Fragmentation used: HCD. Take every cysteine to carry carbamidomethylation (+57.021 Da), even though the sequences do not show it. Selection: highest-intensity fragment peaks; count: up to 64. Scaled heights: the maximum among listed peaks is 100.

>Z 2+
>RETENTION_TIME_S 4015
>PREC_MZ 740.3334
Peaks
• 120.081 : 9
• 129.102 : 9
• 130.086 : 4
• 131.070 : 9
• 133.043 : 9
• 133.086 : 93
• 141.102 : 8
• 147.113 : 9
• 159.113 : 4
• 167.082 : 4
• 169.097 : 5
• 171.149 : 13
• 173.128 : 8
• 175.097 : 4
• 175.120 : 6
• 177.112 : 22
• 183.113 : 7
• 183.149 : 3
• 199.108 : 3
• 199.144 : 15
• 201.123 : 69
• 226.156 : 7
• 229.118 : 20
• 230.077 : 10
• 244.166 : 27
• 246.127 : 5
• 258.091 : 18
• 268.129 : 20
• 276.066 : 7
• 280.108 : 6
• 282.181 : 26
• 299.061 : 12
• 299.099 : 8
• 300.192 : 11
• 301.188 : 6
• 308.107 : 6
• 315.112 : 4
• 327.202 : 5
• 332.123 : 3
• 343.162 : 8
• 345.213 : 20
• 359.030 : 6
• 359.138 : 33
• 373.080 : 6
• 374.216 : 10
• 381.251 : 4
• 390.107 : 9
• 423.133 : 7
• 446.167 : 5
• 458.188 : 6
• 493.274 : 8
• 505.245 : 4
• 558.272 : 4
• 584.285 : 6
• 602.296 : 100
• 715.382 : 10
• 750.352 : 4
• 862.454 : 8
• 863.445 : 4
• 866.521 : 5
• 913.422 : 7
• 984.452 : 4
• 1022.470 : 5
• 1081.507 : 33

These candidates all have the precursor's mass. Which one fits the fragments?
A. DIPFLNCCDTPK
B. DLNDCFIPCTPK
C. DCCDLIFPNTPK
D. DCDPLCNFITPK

It's B: DLNDCFIPCTPK. For the b and y ions, the match counts are 4 for A, 11 for B, 4 for C and 4 for D.

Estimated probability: 99%
Assigned peaks: y1+ = 147.11, y2+ = 244.17, y3+ = 345.21, y4+ = 505.25, y5+ = 602.30, y6+ = 715.38, y7+ = 862.45, y8+ = 1022.47, b2+ = 229.12, b3+ = 343.16, b4+ = 458.19, y1-H2O+ = 129.10, y1-NH3+ = 130.09, y2-H2O+ = 226.16, y3-H2O+ = 327.20, y5-H2O+ = 584.29, a2+ = 201.12, internal-PCT = 359.14, internal-NDC = 390.11, internal-DCF = 423.13, F immonium = 120.08, C(cam) immonium = 133.04